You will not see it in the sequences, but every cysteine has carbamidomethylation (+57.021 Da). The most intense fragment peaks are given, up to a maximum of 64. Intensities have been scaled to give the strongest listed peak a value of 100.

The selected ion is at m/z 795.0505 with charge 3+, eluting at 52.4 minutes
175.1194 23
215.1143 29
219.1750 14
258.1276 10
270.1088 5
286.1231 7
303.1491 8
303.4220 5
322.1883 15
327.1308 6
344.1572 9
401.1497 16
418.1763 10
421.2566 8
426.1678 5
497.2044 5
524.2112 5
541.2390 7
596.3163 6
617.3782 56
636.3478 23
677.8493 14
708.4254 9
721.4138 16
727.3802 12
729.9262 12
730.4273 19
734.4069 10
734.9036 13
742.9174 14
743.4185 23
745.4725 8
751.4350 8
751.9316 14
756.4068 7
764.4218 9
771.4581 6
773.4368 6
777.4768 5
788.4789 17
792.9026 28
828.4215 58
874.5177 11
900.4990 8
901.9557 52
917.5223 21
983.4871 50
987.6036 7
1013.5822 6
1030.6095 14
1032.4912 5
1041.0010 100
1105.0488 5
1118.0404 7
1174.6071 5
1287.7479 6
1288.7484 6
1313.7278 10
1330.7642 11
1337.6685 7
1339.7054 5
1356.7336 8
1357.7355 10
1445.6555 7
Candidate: MK(+43.01)DYFAMVYANRVDVYAQR
P(correct): 70%
Runners-up: (+43.01)-MKDYFAMVYANRVDVYAQR (20%)
The site of the modification is ambiguous.
Precursor neutral mass: 2382.130 Da
Fragment assignments (top candidate):
* 175.1194 = y1
* 286.1231 = b2-NH3
* 303.1491 = b2
* 401.1497 = b3-NH3
* 418.1763 = b3
* 426.1678 = internal DYF
* 497.2044 = internal DYFA
* 596.3163 = y10++
* 636.3478 = y5
* 677.8493 = y11++
* 727.3802 = y12++
* 792.9026 = y13++
* 828.4215 = y14++
* 901.9557 = y15++
* 983.4871 = y16++
* 1118.0404 = y18-NH3++
* 1174.6071 = y10-NH3
* 1337.6685 = y11-NH3

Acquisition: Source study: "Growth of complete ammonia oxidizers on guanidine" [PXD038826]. Sample source (organism): Candidatus Nitrospira inopinata. Cleavage enzyme: trypsin. Peptides were fragmented with HCD and the spectra were recorded on Q Exactive HF.